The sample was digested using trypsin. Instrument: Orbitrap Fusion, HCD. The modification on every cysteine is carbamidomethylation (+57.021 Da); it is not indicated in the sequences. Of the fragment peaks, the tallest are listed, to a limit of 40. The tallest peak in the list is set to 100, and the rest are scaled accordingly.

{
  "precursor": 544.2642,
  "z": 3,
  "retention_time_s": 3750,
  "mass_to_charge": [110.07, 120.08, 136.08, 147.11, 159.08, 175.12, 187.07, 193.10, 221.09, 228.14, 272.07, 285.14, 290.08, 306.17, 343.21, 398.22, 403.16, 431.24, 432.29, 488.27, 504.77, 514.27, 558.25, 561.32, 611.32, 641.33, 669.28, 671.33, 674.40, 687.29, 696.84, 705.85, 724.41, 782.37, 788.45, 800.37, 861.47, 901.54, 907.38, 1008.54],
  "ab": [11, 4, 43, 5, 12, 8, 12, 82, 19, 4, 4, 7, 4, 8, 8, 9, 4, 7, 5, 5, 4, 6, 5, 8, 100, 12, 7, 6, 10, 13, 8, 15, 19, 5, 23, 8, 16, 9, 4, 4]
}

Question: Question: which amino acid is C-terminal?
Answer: R, arginine.

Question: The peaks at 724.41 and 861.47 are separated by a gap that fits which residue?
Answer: Delta = 137.06; match: histidine (H) (residue mass 137.06).

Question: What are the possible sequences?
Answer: GYECLFHIPGNPAR - very high, 99%

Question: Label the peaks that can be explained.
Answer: 110.07 [H immonium] | 120.08 [F immonium] | 136.08 [Y immonium] | 175.12 [y1] | 193.10 [a2] | 221.09 [b2] | 272.07 [int. EC-H2O] | 285.14 [int. FH] | 290.08 [int. EC] | 306.17 [y6++] | 343.21 [y3] | 398.22 [int. LFH] | 431.24 [y8++] | 504.77 [y9++] | 514.27 [y5] | 558.25 [int. CLFH] | 561.32 [y10++] | 611.32 [y6] | 641.33 [y11++] | 696.84 [y12-H2O++] | 705.85 [y12++] | 724.41 [y7] | 861.47 [y8] | 907.38 [b7] | 1008.54 [y9]

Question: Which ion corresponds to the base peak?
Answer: The peak at m/z 611.32 belongs to y6, i.e. the last 6 residues (PGNPAR), charge 1+.

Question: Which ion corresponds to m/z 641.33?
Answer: The signal at m/z 641.33 is annotated y11++: the last 11 residues (CLFHIPGNPAR), charge 2+.

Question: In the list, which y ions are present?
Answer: y1, y3, y5, y6, y7, y8, y9, y10, y11 and y12.

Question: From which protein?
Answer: Plexin-A1 (Plxna1, A0A8I6AGW9), residues 840 to 853.